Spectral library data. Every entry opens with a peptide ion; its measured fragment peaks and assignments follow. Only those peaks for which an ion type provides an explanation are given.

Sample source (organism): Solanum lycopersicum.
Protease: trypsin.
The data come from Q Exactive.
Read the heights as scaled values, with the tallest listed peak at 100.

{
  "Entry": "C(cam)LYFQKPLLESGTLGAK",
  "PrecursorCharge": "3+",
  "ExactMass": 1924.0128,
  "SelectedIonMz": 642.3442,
  "mz": [120.081, 129.102, 130.086, 133.043, 136.076, 147.113, 201.124, 246.127, 257.161, 274.122, 275.171, 437.184, 439.198, 546.326, 607.362, 633.355, 762.398, 826.460, 875.487, 988.575, 1067.617, 1085.620, 1213.725],
  "ab": [20, 31, 7, 22, 50, 14, 9, 100, 6, 28, 9, 11, 7, 6, 7, 13, 16, 6, 14, 7, 5, 58, 6],
  "ion": ["Imm-F", "y1-H2O", "y1-NH3", "a1", "Imm-Y", "y1", "y2-NH3", "a2", "y3-H2O", "b2", "y3", "b3", "int(YFQ)", "y6", "y12 2+", "y7", "y8", "y15 2+", "y9", "y10", "y11-H2O", "y11", "y12"]
}
Reliability: 99%